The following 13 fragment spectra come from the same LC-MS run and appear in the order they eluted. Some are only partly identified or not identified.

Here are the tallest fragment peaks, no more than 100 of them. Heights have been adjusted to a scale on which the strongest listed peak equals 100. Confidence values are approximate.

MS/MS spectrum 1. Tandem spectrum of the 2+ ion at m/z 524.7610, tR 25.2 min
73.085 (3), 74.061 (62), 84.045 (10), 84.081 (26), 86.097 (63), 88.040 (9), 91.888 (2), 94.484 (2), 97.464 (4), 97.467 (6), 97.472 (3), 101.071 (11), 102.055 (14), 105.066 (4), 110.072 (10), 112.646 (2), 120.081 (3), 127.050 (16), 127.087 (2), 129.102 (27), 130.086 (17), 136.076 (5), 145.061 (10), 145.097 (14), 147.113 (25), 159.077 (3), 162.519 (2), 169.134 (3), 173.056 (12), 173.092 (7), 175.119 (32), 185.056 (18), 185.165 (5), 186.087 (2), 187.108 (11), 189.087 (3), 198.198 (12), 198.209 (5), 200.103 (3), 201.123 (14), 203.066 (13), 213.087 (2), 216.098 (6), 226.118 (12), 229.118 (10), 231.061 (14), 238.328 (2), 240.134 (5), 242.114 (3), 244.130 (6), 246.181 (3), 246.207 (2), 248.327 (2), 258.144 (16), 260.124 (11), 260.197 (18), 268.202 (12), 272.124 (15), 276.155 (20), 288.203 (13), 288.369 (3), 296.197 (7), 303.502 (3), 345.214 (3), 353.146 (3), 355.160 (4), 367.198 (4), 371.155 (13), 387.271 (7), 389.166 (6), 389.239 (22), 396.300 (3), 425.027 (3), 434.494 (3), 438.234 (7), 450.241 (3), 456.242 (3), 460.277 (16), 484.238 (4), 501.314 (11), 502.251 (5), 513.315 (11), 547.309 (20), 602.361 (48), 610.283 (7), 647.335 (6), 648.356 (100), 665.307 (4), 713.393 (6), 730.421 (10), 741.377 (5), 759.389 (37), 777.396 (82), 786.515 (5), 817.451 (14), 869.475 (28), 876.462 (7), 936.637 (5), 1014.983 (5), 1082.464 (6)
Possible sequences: {"GDVETSAIEK": 0.99}
Modified residues: none; Elemental formula: C43H73N11O19; Cleavages seen: 8 of 9; Protein's organism: Schistosoma mansoni; Precursor neutral mass: 1047.507 Da
Fragment annotation: immonium T (74.06); immonium E-H2O (84.05); immonium K-NH3 (84.08); immonium L/I (86.10); immonium D (88.04); immonium E (102.06); y1-H2O (129.10); y1-NH3 (130.09); a2 (145.06); y1 (147.11); b2 (173.06); TSA-H2O internal (242.11); a3 (244.13); y2-H2O (258.14); TSA internal (260.12); b3 (272.12); y2 (276.16); ETSA internal (389.17); y3 (389.24); y4 (460.28); y5 (547.31); y6 (648.36); y7-H2O (759.39); y7 (777.40); y8 (876.46)

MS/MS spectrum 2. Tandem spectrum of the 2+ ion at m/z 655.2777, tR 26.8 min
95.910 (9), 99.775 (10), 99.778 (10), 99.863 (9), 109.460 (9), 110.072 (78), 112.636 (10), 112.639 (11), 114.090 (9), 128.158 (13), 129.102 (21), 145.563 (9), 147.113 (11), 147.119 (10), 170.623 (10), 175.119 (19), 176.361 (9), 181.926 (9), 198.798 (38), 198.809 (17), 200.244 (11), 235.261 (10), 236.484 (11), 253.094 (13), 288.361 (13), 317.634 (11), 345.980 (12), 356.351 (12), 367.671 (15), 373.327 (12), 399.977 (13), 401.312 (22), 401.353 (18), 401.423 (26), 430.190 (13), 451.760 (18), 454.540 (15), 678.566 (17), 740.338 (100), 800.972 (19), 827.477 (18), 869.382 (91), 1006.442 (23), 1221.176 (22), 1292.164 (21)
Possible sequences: {"TSDHESFEMAR": 0.90}
Modified residues: none; Elemental formula: C53H80N16O21S; Cleavages seen: 4 of 10; Protein's organism: Schistosoma mansoni; Precursor neutral mass: 1308.541 Da
Fragment annotation: immonium H (110.07); y1 (175.12); y6 (740.34); y7 (869.38); y8 (1006.44)

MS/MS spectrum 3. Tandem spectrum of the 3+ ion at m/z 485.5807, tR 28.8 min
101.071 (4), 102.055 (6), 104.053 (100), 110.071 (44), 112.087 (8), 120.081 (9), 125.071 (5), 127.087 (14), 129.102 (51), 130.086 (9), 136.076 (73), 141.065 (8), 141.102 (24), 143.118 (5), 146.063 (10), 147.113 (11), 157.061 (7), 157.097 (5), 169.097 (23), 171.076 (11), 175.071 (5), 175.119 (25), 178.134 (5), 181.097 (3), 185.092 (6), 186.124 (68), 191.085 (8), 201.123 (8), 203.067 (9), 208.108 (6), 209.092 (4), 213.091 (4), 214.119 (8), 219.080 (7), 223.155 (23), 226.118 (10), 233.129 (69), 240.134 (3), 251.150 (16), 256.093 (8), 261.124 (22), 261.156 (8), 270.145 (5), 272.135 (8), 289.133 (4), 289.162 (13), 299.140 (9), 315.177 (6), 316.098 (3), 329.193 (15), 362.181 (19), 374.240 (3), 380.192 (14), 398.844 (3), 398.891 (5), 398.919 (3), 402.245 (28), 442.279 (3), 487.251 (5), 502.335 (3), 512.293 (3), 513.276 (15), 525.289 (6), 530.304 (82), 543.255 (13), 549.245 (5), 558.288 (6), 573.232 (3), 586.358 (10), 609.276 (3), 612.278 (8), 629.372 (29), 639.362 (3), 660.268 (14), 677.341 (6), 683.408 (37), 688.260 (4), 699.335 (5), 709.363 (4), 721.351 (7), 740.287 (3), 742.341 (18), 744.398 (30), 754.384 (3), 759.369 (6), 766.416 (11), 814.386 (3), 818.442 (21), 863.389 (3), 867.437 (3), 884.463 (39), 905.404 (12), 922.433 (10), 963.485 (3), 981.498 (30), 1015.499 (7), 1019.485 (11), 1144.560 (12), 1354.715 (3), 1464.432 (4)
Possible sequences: {"NVPYYSNDKINK": 0.99}
Modified residues: none; Elemental formula: C65H99N17O21; Cleavages seen: 8 of 11; Protein's organism: Schistosoma mansoni; Precursor neutral mass: 1453.720 Da
Fragment annotation: y1-H2O (129.10); y1-NH3 (130.09); immonium Y (136.08); y1 (147.11); a2 (186.12); b2 (214.12); y2 (261.16); y3 (374.24); y4 (502.34); y7 (818.44); y8-H2O (963.49); y8 (981.50); y9 (1144.56)
Likely also present: HIEYSTTSPYGC(+57.02)GRPGR (4+), giving y1 (175.12); b2 (251.15); y3 (329.19); b3 (380.19); b4 (543.26); y7 (759.37); y8 (922.43); y9 (1019.49)

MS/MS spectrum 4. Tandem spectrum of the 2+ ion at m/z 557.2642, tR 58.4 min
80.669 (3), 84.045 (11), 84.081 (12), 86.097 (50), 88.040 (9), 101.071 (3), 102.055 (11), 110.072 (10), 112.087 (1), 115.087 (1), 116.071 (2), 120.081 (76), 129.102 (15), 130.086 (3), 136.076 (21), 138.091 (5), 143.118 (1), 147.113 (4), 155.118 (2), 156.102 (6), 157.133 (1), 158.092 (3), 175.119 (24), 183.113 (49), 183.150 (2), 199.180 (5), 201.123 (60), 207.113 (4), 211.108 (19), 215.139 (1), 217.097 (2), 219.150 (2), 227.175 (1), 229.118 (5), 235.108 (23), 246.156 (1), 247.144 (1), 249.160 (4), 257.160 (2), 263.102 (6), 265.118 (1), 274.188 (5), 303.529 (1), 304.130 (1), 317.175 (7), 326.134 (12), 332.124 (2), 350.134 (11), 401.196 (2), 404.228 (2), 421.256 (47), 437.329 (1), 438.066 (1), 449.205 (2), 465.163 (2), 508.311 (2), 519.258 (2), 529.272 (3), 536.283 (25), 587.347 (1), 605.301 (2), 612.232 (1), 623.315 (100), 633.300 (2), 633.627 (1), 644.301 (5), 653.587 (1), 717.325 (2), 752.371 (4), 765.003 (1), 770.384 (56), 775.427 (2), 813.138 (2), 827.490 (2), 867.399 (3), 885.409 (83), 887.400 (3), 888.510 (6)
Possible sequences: {"EVDFSDFVR": 0.99}
Modified residues: none; Elemental formula: C50H72N12O17; Cleavages seen: 7 of 8; Protein's organism: Schistosoma mansoni; Precursor neutral mass: 1112.514 Da
Fragment annotation: immonium E-H2O (84.05); immonium D (88.04); a1 (102.06); immonium R-NH3 (112.09); immonium F (120.08); y1-NH3 (158.09); y1 (175.12); a2 (201.12); FS-CO internal (207.11); b2-H2O (211.11); FS-H2O internal (217.10); FV-CO internal (219.15); b2 (229.12); FS internal (235.11); FV internal (247.14); y2-NH3 (257.16); DF internal (263.10); y2 (274.19); b3-H2O (326.13); DFS-H2O internal (332.12); DFS internal (350.13); y3-NH3 (404.23); y3 (421.26); VDFS internal (449.21); DFSD internal (465.16); y4-NH3 (519.26); y4 (536.28); y5-H2O (605.30); y5 (623.32); y6-H2O (752.37); y6 (770.38); y7-H2O (867.40); y7 (885.41)

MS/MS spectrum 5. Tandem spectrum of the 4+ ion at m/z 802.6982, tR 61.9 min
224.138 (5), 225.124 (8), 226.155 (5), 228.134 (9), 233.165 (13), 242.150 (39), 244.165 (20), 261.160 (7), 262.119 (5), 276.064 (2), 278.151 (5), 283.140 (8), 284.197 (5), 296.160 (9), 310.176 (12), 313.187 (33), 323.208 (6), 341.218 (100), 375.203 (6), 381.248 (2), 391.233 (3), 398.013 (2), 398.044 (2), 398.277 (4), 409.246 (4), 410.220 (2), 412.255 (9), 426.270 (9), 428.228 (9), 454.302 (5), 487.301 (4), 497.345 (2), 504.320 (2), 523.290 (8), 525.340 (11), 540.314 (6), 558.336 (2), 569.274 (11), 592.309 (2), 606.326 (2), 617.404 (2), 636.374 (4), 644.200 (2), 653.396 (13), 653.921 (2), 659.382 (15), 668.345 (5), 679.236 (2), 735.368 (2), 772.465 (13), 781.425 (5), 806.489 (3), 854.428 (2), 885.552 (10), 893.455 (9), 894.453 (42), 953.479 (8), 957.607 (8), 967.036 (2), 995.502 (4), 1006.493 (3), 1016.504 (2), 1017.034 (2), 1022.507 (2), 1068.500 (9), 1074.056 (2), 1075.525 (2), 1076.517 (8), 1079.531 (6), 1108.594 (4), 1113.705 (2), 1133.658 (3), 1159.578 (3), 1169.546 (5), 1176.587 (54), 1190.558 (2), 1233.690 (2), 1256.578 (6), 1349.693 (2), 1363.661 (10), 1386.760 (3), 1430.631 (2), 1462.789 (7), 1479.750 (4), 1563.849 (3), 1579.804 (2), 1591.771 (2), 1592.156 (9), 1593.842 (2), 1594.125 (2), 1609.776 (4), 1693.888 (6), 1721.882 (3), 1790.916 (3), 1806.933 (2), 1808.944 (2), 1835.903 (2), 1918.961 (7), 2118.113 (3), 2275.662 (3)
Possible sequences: {"LQAIVQPPTINTETQTMVERPPPVILPPK": 0.90}
Modified residues: none; Elemental formula: C145H243N37O42S; Cleavages seen: 11 of 28; Protein's organism: Schistosoma mansoni; Precursor neutral mass: 3206.764 Da
Fragment annotation: b2-H2O (224.14); b2-NH3 (225.12); y2-H2O (226.16); b2 (242.15); y2 (244.17); y5^2 (284.20); b3-NH3 (296.16); b3 (313.19); y3-H2O (323.21); y3 (341.22); PPPV internal (391.23); a4 (398.28); b4-NH3 (409.25); QAIV internal (412.26); b4 (426.27); y4 (454.30); a5 (497.35); PPPVI internal (504.32); PPTIN internal (523.29); b5 (525.34); PPPVIL internal (617.40); b6-NH3 (636.37); b6 (653.40); y9 (957.61); y10 (1113.71)

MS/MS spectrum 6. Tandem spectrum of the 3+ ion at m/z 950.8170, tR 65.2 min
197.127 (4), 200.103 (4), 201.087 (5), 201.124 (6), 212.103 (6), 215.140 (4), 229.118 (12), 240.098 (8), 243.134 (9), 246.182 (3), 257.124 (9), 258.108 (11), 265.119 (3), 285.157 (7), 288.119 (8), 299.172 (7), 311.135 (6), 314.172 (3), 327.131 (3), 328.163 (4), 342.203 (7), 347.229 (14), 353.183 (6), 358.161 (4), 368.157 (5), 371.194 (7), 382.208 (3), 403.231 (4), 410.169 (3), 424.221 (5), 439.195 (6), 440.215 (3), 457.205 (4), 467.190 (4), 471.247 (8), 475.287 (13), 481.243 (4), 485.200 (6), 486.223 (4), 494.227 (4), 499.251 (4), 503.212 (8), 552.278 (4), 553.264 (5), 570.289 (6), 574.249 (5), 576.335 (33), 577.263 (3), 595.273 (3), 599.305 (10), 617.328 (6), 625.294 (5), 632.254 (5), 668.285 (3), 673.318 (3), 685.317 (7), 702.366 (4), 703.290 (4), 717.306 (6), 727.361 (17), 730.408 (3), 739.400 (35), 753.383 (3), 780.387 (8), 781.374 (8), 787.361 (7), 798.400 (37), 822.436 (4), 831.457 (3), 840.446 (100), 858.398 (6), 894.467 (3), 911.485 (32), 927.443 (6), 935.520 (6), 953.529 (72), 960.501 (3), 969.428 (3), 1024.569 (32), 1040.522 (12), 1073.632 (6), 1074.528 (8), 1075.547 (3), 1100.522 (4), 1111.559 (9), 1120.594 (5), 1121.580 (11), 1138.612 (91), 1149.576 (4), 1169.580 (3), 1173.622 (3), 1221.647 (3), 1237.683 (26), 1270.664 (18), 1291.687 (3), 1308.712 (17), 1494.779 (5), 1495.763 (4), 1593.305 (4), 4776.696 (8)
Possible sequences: {"LDLEQQAIEAGSTGEAVNAITYTQTVK": 0.99}
Modified residues: none; Elemental formula: C122H200N32O46; Cleavages seen: 21 of 26; Precursor neutral mass: 2849.429 Da
Fragment annotation: IT-H2O internal (197.13); QA internal (200.10); EA internal (201.09); a2 (201.12); IT internal (215.14); b2 (229.12); EQ-H2O internal (240.10); LE internal (243.13); y2 (246.18); QQ internal (257.12); EQ internal (258.11); TY internal (265.12); AVN internal (285.16); TGE internal (288.12); NAI internal (299.17); AIE internal (314.17); QQA internal (328.16); b3 (342.20); y3 (347.23); LEQ-H2O internal (353.18); DLE internal (358.16); LEQ internal (371.19); EQQA internal (457.21); b4 (471.25); y4 (475.29); DLEQ internal (486.22); TYTQ internal (494.23); LEQQ internal (499.25); y5 (576.34); b5 (599.31); b6 (727.36); y6 (739.40); b7-H2O (780.39); b7-NH3 (781.37); b7 (798.40); y7-H2O (822.44); y7 (840.45); b8 (911.49); y8-H2O (935.52); y8 (953.53); y9 (1024.57); b9 (1040.52); b10 (1111.56); y10-H2O (1120.59); y10-NH3 (1121.58); y10 (1138.61); y11 (1237.68); y12-NH3 (1291.69); y12 (1308.71); y14 (1494.78)

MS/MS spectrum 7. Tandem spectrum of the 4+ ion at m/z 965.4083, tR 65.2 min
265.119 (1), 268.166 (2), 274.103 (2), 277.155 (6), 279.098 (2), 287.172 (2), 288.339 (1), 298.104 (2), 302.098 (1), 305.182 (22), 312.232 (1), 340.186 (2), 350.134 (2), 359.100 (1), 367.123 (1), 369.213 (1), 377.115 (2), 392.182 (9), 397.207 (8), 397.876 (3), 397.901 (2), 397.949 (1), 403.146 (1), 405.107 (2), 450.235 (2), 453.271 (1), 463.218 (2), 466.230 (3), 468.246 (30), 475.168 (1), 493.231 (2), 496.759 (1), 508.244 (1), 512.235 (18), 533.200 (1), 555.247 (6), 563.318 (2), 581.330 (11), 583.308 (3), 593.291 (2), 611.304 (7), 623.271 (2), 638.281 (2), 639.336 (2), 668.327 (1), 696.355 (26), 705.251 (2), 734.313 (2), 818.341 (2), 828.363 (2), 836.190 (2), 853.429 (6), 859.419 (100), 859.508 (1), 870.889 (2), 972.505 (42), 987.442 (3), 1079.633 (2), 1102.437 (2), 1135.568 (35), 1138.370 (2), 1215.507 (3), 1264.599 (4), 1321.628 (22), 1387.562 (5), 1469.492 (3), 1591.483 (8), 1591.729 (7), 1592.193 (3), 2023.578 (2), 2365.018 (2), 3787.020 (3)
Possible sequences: {"LEPLGEDVGC(+57.02)GGC(+57.02)LGDKC(+57.02)DEC(+57.02)SEGEYIYDIYTGK": 0.90}
Modified residues: carbamidomethylation on C10, carbamidomethylation on C13, carbamidomethylation on C18 and carbamidomethylation on C21; Elemental formula: C161H244N40O62S4; Cleavages seen: 13 of 33; Precursor neutral mass: 3857.604 Da
Fragment annotation: YT internal (265.12); PLG internal (268.17); SEG internal (274.10); YI internal (277.16); YD internal (279.10); y3-H2O (287.17); GED internal (302.10); y3 (305.18); b3 (340.19); GEY internal (350.13); EC(+57.02)S-H2O internal (359.10); EC(+57.02)S internal (377.12); IYD internal (392.18); EPLG internal (397.21); SEGE internal (403.15); C(+57.02)DE internal (405.11); y4-H2O (450.24); b4 (453.27); GEYI internal (463.22); y4 (468.25); DIYT internal (493.23); PLGED internal (512.24); KC(+57.02)DE internal (533.20); YIYD internal (555.25); y5-H2O (563.32); y5 (581.33); PLGEDV internal (611.30); b6 (639.34); y6 (696.36); b8 (853.43); y7 (859.42); b17-NH3^2 (870.89); y8 (972.51); y9 (1135.57); y10 (1264.60); y11 (1321.63)

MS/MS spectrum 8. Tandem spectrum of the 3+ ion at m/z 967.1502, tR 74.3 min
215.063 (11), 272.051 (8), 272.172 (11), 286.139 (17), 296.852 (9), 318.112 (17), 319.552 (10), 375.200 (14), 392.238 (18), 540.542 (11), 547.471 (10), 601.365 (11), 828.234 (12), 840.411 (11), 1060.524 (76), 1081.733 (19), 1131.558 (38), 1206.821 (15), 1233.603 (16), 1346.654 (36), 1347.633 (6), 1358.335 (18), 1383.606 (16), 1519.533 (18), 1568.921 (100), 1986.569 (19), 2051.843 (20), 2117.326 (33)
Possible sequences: {"AMDIGLGLSAPVEADLNTANESELLAER": 0.60}
Precursor neutral mass: 2898.429 Da
Fragment annotation: DIG internal (286.14); b3 (318.11); y3 (375.20); y5 (601.37); y9 (1060.52); y10 (1131.56); y12 (1346.65)

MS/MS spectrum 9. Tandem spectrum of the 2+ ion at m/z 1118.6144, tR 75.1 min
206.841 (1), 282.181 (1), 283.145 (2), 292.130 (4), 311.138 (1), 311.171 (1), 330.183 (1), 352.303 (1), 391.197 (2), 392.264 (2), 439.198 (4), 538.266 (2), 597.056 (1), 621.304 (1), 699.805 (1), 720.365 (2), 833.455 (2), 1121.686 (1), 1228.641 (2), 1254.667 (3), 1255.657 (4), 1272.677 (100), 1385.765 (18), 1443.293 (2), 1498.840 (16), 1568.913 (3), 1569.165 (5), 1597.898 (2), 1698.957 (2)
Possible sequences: {"FYQVTVLIPPEITTIGTSTR": 0.90}
Modified residues: none; Elemental formula: C103H166N24O31; Cleavages seen: 7 of 19; Protein's organism: Schistosoma mansoni; Precursor neutral mass: 2235.214 Da
Fragment annotation: a2 (283.15); YQ internal (292.13); b2 (311.14); YQV internal (391.20); b3 (439.20); b4 (538.27); b5-H2O (621.30); b6-H2O (720.37); b7-H2O (833.46); y12-H2O (1254.67); y12-NH3 (1255.66); y12 (1272.68); y13 (1385.77); y14 (1498.84); y15 (1597.90); y16 (1698.96)

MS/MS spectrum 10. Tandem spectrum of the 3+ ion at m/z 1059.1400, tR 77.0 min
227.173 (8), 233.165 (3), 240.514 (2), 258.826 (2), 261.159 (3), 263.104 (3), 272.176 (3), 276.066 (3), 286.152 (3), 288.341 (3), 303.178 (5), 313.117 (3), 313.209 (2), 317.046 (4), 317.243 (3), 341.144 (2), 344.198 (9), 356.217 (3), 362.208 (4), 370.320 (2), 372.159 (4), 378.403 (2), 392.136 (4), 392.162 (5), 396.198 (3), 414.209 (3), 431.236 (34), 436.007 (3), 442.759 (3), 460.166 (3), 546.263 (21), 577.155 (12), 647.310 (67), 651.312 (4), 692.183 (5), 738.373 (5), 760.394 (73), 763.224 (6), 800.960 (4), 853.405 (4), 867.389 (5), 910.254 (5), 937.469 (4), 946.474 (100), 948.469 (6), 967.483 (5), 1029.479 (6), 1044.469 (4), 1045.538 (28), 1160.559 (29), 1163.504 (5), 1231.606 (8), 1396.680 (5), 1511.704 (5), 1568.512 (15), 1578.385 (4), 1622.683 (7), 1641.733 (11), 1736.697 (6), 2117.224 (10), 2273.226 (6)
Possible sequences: {"LIESQDFFQLM(+15.99)ADC(+57.02)DDADVWLTDQQR": 0.90}
Modified residues: oxidation on M11 and carbamidomethylation on C14; Elemental formula: C136H203N35O49S2; Cleavages seen: 11 of 25; Protein's organism: Schistosoma mansoni; Precursor neutral mass: 3174.398 Da
Fragment annotation: b2 (227.17); DF internal (263.10); DC(+57.02) internal (276.07); y2-NH3 (286.15); y2 (303.18); b3 (356.22); y3-NH3 (414.21); y3 (431.24); ESQD internal (460.17); y4 (546.26); y5 (647.31); y6 (760.39); y7 (946.47); y8 (1045.54); y9 (1160.56); y10 (1231.61)

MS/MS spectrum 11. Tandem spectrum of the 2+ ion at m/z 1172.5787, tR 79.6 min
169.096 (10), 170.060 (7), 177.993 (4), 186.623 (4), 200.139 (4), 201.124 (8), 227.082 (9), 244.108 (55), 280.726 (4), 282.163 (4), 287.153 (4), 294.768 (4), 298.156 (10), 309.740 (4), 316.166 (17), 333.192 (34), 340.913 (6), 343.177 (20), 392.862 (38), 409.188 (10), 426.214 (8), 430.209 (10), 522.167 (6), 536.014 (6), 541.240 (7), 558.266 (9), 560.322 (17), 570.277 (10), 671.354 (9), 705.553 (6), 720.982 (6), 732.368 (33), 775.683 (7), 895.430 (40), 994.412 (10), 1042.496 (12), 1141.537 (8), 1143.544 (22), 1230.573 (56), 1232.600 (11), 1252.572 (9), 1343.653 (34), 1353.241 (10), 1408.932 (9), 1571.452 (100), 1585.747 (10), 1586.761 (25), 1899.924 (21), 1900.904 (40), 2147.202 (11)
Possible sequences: {"WGVTPAFNQLSTFYGDNIWK": 0.99}
Modified residues: none; Elemental formula: C112H154N26O30; Cleavages seen: 12 of 19; Protein's organism: Schistosoma mansoni; Precursor neutral mass: 2343.143 Da
Fragment annotation: PA internal (169.10); VT internal (201.12); b2 (244.11); y2-NH3 (316.17); y2 (333.19); b3 (343.18); b4-H2O (426.21); PAFN internal (430.21); PAFNQ internal (558.27); y4 (560.32); PAFNQL internal (671.35); y6 (732.37); y7 (895.43); y8 (1042.50); y9 (1143.54); y10 (1230.57); y11 (1343.65); y13 (1585.75); y16 (1900.90)

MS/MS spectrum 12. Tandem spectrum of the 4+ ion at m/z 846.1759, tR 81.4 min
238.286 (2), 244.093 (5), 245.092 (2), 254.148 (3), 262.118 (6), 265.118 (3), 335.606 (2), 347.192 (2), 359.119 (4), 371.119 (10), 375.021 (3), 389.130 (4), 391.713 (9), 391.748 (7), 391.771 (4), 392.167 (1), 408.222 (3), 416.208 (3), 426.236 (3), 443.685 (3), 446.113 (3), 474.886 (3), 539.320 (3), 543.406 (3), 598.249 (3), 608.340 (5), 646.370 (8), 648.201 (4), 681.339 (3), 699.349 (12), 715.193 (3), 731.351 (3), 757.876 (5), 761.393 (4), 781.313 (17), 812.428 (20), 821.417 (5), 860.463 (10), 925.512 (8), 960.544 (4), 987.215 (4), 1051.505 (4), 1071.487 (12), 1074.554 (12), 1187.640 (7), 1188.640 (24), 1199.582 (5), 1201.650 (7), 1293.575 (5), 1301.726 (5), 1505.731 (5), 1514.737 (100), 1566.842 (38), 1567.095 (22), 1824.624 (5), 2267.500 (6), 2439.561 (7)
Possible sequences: {"DIPVGTALC(+57.02)IIVQDDSAVPAFKDYVTESTEK": 0.60}
Precursor neutral mass: 3380.674 Da
Fragment annotation: PVG internal (254.15); QDD internal (359.12); DDSA internal (389.13); PVGTA internal (426.24); PVGTAL internal (539.32); y13^2 (757.88); y9 (1071.49); y10 (1199.58); y13 (1514.74)
Likely also present: FNEILDVVDGIMVAR (2+), giving b2 (262.12); y6 (646.37); y7 (761.39); y8 (860.46); y11 (1187.64)

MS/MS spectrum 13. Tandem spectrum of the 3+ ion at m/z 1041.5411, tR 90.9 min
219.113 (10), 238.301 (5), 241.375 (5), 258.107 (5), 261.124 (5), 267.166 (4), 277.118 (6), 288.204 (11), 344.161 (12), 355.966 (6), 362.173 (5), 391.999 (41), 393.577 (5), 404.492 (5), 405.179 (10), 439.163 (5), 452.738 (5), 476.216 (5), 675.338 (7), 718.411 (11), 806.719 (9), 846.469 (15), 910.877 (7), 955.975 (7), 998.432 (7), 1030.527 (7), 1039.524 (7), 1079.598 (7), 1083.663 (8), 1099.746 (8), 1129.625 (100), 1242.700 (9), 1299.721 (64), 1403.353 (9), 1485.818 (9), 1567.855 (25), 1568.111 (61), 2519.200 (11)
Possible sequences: {"AFADAFEVIPYTLAENAGLSPVQTVTELR": 0.90}
Modified residues: none; Elemental formula: C142H220N34O45; Cleavages seen: 9 of 28; Protein's organism: Schistosoma mansoni; Precursor neutral mass: 3121.601 Da
Fragment annotation: b2 (219.11); ADA internal (258.11); PY internal (261.12); FE internal (277.12); y2 (288.20); PYT-H2O internal (344.16); PYT internal (362.17); b4 (405.18); b5 (476.22); PYTLAE internal (675.34); y6 (718.41); y7 (846.47); y10 (1129.63); y11 (1242.70); y12 (1299.72)

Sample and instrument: The sample was sourced from Schistosoma mansoni. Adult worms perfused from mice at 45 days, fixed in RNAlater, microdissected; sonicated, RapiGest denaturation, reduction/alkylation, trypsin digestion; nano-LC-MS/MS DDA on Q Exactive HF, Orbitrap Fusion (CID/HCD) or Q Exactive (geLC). The sample: material: esophageal fragment; time: adult, 45 days after mouse infection. Digestion: trypsin.